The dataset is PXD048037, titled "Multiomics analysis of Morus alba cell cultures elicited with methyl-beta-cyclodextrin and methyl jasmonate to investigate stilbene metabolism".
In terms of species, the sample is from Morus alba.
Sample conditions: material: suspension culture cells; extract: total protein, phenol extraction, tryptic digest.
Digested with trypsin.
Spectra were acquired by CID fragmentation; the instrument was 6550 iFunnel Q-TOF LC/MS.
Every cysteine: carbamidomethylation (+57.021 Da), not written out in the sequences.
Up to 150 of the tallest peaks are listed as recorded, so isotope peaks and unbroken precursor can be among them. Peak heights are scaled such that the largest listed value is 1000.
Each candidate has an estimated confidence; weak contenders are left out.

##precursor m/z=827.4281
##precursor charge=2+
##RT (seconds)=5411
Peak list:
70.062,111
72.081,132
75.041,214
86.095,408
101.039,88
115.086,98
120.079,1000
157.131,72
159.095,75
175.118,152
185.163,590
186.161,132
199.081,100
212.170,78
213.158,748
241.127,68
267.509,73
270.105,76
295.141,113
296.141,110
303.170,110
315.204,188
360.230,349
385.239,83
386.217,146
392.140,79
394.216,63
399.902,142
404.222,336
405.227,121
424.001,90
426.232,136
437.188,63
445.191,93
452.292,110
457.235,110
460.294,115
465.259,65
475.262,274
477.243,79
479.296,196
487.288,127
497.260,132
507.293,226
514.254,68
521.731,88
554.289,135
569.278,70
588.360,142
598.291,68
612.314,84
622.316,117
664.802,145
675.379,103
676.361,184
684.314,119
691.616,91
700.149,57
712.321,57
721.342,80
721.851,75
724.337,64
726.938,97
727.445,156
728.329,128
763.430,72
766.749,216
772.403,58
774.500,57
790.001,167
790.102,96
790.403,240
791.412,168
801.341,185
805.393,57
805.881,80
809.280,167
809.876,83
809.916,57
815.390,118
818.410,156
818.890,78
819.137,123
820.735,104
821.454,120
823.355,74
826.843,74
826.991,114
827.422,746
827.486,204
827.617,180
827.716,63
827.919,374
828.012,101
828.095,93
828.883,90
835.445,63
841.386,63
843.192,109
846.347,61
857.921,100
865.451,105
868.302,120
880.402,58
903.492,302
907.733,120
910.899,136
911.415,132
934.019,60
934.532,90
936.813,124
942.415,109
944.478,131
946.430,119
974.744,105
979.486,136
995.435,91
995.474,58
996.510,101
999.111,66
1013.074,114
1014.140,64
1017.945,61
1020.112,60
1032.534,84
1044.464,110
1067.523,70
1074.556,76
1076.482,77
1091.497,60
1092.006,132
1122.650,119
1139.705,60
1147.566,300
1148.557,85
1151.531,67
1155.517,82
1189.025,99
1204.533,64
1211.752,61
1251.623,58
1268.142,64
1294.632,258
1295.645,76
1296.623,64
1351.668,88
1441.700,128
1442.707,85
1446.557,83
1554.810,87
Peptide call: VLFFDELDSIATQR
Est. probability: 99%
Alternatives: -
Formula: C75H116N18O24; Theoretical neutral mass: 1652.8410 Da; Mass error: +0.4 ppm; Backbone bonds with an ion: 12 of 13; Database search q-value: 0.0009; Neutral mass: 1652.842 Da; Specificity: one end was not made by the enzyme
Peak assignments:
y1: 175.118
y3: 404.222
y4: 475.262
y6: 675.379
y7: 790.403
y8: 903.492
y9: 1032.534
y10: 1147.566
y11: 1294.632
y12: 1441.700
y12²⁺: 721.342
y13: 1554.810
b2: 213.158
b3: 360.230
b4: 507.293
b5: 622.316
b8: 979.486
b12: 1351.668
y3-H2O: 386.217
y7-H2O: 772.403
a2: 185.163
precursor-H2O²⁺: 818.410
precursor²⁺: 827.422
int(ELDS): 445.191
Imm-V: 72.081
Imm-L/I: 86.095
Imm-F: 120.079
y3 M+1: 405.227
y7 M+1: 791.412
y11 M+1: 1295.645
y12 M+1: 1442.707